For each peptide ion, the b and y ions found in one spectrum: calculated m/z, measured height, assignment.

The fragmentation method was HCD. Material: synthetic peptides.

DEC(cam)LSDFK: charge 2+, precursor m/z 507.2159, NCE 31
147.113: 17.8 <y1>, 245.077: 41.1 <b2>, 294.181: 74.0 <y2>, 385.181: 12.7 <y6^2+>, 405.107: 24.2 <b3>,
409.208: 15.0 <y3>, 496.240: 64.5 <y4>, 518.192: 0.7 <b4>, 605.224: 2.6 <b5>, 609.324: 60.1 <y5>,
769.355: 100.0 <y6>, 898.398: 0.8 <y7>

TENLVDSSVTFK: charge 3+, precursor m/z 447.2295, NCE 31
147.113: 48.7 <y1>, 231.098: 52.0 <b2>, 294.181: 13.5 <y2>, 345.140: 100.0 <b3>, 392.198: 7.5 <y7^2+>,
395.229: 25.0 <y3>, 458.225: 54.0 <b4>, 494.297: 8.8 <y4>, 557.293: 4.9 <b5>, 581.329: 10.5 <y5>,
668.361: 8.9 <y6>, 783.388: 16.1 <y7>

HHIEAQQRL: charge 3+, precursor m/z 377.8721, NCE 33
132.102: 1.7 <y1>, 138.066: 4.0 <b2^2+>, 194.608: 2.0 <b3^2+>, 259.130: 13.9 <b4^2+>, 275.125: 100.0 <b2>,
288.203: 8.0 <y2>, 294.648: 3.0 <b5^2+>, 388.209: 24.5 <b3>, 416.262: 31.4 <y3>, 517.252: 12.4 <b4>,
544.320: 21.4 <y4>, 588.289: 4.0 <b5>, 615.357: 21.9 <y5>, 744.400: 4.9 <y6>

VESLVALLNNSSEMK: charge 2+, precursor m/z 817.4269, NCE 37
147.113: 57.8 <y1>, 229.118: 100.0 <b2>, 316.150: 53.5 <b3>, 494.228: 27.1 <y4>, 581.260: 32.0 <y5>,
695.303: 30.4 <y6>, 809.346: 37.7 <y7>, 922.430: 43.1 <y8>, 1106.551: 47.7 <y10>

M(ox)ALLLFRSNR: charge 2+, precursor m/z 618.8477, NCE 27
175.119: 100.0 <y1>, 219.080: 52.6 <b2>, 332.164: 87.1 <b3>, 376.194: 46.3 <y3>, 445.248: 15.5 <b4>,
509.811: 24.8 <y8^2+>, 558.332: 39.1 <b5>, 679.363: 18.2 <y5>, 792.448: 27.2 <y6>, 905.532: 20.4 <y7>,
1062.576: 56.4 <b9>

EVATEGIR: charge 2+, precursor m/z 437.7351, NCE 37
175.119: 92.2 <y1>, 229.118: 25.3 <b2>, 288.203: 10.1 <y2>, 345.224: 76.5 <y3>, 474.267: 50.5 <y4>,
575.315: 56.2 <y5>, 646.352: 100.0 <y6>

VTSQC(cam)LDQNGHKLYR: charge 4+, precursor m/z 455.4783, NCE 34
175.119: 45.4 <y1>, 201.123: 50.5 <b2>, 338.182: 20.7 <y2>, 416.214: 21.9 <b4>, 444.246: 22.6 <y7^2+>,
451.266: 40.2 <y3>, 508.275: 19.7 <y8^2+>, 565.789: 100.0 <y9^2+>, 579.361: 28.7 <y4>, 622.331: 25.7 <y10^2+>,
689.329: 7.5 <b6>, 702.346: 34.4 <y11^2+>, 716.420: 10.2 <y5>, 773.442: 22.3 <y6>, 887.485: 11.4 <y7>,
1015.543: 7.7 <y8>, 1130.570: 8.1 <y9>

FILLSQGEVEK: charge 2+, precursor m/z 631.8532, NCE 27
147.113: 16.6 <y1>, 261.160: 80.1 <b2>, 374.244: 47.9 <b3>, 501.777: 12.2 <y9^2+>, 561.288: 17.1 <y5>,
689.346: 15.3 <y6>, 776.378: 83.5 <y7>, 889.463: 60.5 <y8>, 1002.547: 100.0 <y9>, 1115.631: 5.8 <y10>